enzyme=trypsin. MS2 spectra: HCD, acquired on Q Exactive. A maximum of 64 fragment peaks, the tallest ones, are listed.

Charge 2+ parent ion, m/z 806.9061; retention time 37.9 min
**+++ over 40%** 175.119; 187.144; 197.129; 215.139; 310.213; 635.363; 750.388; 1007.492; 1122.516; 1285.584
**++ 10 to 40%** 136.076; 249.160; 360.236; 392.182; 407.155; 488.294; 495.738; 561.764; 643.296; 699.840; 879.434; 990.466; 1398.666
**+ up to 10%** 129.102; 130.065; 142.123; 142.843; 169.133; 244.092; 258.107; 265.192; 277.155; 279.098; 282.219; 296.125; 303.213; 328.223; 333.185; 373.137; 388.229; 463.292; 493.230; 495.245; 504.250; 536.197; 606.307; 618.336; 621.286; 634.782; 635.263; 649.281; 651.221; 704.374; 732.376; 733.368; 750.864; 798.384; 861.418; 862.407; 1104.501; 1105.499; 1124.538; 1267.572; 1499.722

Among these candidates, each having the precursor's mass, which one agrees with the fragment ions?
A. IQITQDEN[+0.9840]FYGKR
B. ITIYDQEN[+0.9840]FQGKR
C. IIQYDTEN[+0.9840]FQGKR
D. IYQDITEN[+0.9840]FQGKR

It is B, ITIYDQEN[+0.9840]FQGKR. Matched b and y ions by option: 4 for A, 18 for B, 8 for C and 9 for D.

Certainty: 99%
Peak labels: 635.363 y5, 1122.516 y9, 215.139 b2, 1285.584 y10, 750.388 y6, 310.213 b3-H2O, 187.144 a2, 1007.492 y8, 197.129 b2-H2O, 175.119 y1, 643.296 y10^2, 879.434 y7, 136.076 imm(Y), 1398.666 y11, 360.236 y3, 249.160 internal IY-CO, 699.840 y11^2, 495.738 y8-NH3^2, 990.466 y8-NH3, 392.182 internal IYD, 561.764 y9^2, 488.294 y4, 407.155 internal YDQ, 1105.499 y9-NH3, 279.098 internal YD, 733.368 y6-NH3, 504.250 y8^2, 277.155 internal IY, 1499.722 y12, 495.245 y8-H2O^2, 258.107 internal QE, 328.223 b3, 373.137 internal DQE, 861.418 y7-H2O, 1104.501 y9-H2O, 244.092 internal DQ, 536.197 internal YDQE, 493.230 internal TIYD, 862.407 y7-NH3, 1267.572 y10-H2O, 634.782 y10-NH3^2, 618.336 y5-NH3, 798.384 precursor-NH3^2, 303.213 y2